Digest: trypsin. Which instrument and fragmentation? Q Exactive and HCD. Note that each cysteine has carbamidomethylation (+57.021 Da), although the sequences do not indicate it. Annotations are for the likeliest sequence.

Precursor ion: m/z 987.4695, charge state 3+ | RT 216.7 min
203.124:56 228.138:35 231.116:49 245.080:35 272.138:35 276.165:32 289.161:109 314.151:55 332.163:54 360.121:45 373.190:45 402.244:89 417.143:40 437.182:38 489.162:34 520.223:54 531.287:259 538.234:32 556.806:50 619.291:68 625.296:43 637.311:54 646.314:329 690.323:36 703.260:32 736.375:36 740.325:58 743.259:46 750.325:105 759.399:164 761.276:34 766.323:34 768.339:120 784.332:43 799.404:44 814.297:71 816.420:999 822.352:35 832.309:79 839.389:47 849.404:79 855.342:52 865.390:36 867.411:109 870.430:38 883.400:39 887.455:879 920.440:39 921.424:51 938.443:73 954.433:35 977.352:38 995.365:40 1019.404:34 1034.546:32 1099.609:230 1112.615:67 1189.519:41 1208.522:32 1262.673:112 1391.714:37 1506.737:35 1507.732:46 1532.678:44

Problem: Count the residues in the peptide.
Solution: Residues: 27.

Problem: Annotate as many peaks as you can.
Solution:
289.16 → y2+ +NR
402.24 → y3+ +I
531.29 → y4+ +E
646.31 → y5+ +D
759.40 → y6+ +I
816.42 → y7+ +G
887.46 → y8+ +A
1099.61 → y10+ +LV
1262.67 → y11+ +Y
1391.71 → y12+ +E
1506.74 → y13+ +D
231.12 → b2+ +MV
332.16 → b3+ +T
768.34 → b6+ +YCL
867.41 → b7+ +V
938.44 → b8+ +A
272.14 → y2-NH3+
870.43 → y8-NH3+
314.15 → b3-H2O+
750.33 → b6-H2O+
849.40 → b7-H2O+
920.44 → b8-H2O+
360.12 → PM[+15.9949]D internal
373.19 → CLV internal
417.14 → GPM[+15.9949]D internal
437.18 → YCL internal
489.16 → PM[+15.9949]DE internal
538.23 → TYCL internal
1507.73 → y13+ M+1

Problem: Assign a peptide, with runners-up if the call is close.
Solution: MVTYCLVAGGTGPM[+15.9949]DEYLVAGIDEINR
Posterior probability: 0.99
Next best: none

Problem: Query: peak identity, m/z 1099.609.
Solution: For m/z 1099.609, the assignment is y10+: the last 10 residues (LVAGIDEINR), charge 1+.